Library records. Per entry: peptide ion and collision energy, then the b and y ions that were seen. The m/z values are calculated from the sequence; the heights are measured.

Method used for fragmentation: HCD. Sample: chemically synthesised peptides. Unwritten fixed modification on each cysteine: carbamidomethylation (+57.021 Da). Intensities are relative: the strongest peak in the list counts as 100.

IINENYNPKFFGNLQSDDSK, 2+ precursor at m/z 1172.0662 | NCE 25
147.113 8 y1
227.175 8 b2
234.145 90 y2
341.218 15 b3
349.172 31 y3
464.199 16 y4
470.261 16 b4
551.231 42 y5
584.304 14 b5
679.289 22 y6
747.367 37 b6
792.373 16 y7
861.410 51 b7
880.418 7 y15^2+
906.416 17 y8
937.439 33 y16^2+
963.438 46 y9
1001.961 22 y17^2+
1055.497 41 b18^2+
1058.982 83 y18^2+
1110.506 53 y10
1115.524 14 y19^2+
1233.626 30 b10
1257.575 51 y11
1380.695 22 b11
1482.722 100 y13
1596.765 27 y14
1664.843 14 b14
1759.829 11 y15
1792.902 12 b15
1994.961 12 b17

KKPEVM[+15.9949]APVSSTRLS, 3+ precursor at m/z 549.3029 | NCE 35
106.050 3 y1
129.102 65 b2^2+
219.134 1 y2
257.197 10 b2
282.161 1 y5^2+
291.684 2 b5^2+
325.677 1 y6^2+
354.250 1 b3
365.202 9 b6^2+
375.235 2 y3
400.720 18 b7^2+
423.738 37 y8^2+
449.247 12 b8^2+
459.256 4 y9^2+
476.283 9 y4
483.293 2 b4
498.781 3 b9^2+
532.774 1 y10^2+
542.297 1 b10^2+
563.315 24 y5
582.361 5 b5
636.337 2 b12^2+
650.347 100 y6
695.356 4 y13^2+
714.387 1 b13^2+
729.396 4 b6
749.415 27 y7
759.403 2 y14^2+
800.433 15 b7
846.468 53 y8
897.486 1 b8
917.505 11 y9
996.555 1 b9
1064.541 1 y10
1163.609 1 y11

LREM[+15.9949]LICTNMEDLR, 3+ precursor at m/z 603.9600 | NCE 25
175.119 7 y1
270.192 2 b2
273.639 7 b4^2+
288.203 37 y2
330.181 22 b5^2+
332.160 4 y5^2+
386.723 20 b6^2+
389.182 3 y6^2+
399.235 1 b3
403.230 13 y3
439.705 4 y7^2+
466.738 10 b7^2+
517.262 2 b8^2+
519.721 13 y8^2+
532.273 39 y4
546.270 21 b4
574.284 4 b9^2+
576.263 3 y9^2+
639.804 7 b10^2+
659.354 100 b5
663.313 40 y5
761.839 1 b12^2+
772.439 63 b6
777.356 38 y6
878.404 44 y7
932.469 12 b7
1033.517 4 b8
1038.434 54 y8
1147.560 5 b9
1151.518 2 y9

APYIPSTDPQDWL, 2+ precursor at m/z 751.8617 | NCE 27
132.102 8 y1
169.097 8 b2
318.181 23 y2
332.160 44 b3
433.208 5 y3
445.245 51 b4
542.297 6 b5
629.329 6 b6
658.320 22 y5
730.377 10 b7
845.404 45 b8
1058.479 32 y9
1070.515 12 b10
1185.542 100 b11
1371.622 6 b12

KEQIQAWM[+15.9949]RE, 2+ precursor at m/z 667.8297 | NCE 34
148.060 15 y1
258.145 61 b2
304.162 41 y2
314.177 2 b5^2+
386.203 68 b3
418.690 1 y6^2+
451.197 34 y3
475.232 3 y7^2+
499.287 42 b4
594.303 13 b9^2+
637.276 55 y4
698.383 16 b6
708.313 87 y5
836.372 100 y6
884.462 13 b7
949.456 50 y7
1031.498 3 b8
1077.515 51 y8
1206.557 37 y9

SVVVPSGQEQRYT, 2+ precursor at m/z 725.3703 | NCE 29
187.108 25 b2
283.129 1 y2
286.176 66 b3
385.245 9 b4
439.230 1 y3
482.297 1 b5
484.725 1 y8^2+
533.252 37 y9^2+
567.289 3 y4
582.786 8 y10^2+
696.331 2 y5
824.390 1 y6
881.411 3 y7
968.443 5 y8
1065.496 100 y9
1164.564 9 y10
1263.633 4 y11

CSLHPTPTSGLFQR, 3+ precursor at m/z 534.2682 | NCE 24
175.119 6 y1
225.627 8 y3^2+
248.070 7 b2
282.169 8 y4^2+
298.136 3 b5^2+
303.178 14 y2
310.679 4 y5^2+
348.660 50 b6^2+
354.195 17 y6^2+
361.154 2 b3
397.187 7 b7^2+
447.711 29 b8^2+
450.246 86 y3
453.246 100 y8^2+
491.227 8 b9^2+
498.213 36 b4
503.769 2 y9^2+
519.737 12 b10^2+
552.296 12 y10^2+
563.330 24 y4
576.279 5 b11^2+
595.266 2 b5
620.352 56 y5
620.825 2 y11^2+
649.814 1 b12^2+
677.367 8 y12^2+
696.313 56 b6
707.383 75 y6
713.843 1 b13^2+
720.883 7 y13^2+
808.431 21 y7
894.414 11 b8
905.484 46 y8
981.446 4 b9
1006.532 1 y9
1038.467 20 b10
1103.584 3 y10
1151.551 4 b11
1298.620 1 b12

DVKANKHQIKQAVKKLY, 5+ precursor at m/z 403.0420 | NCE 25
182.081 60 y1
215.103 11 b2
295.165 5 y2
343.198 54 b3
388.228 15 b10^3+
397.219 14 b7^2+
406.924 18 y10^3+
414.235 10 b4
423.260 10 y3
430.914 6 b11^3+
452.610 100 y11^3+
454.593 13 b12^3+
461.249 7 b8^2+
489.311 19 y8^2+
495.308 21 y12^3+
533.323 19 y13^3+
545.853 11 y9^2+
551.355 36 y4
557.002 61 y14^3+
599.700 24 y15^3+
609.882 14 y10^2+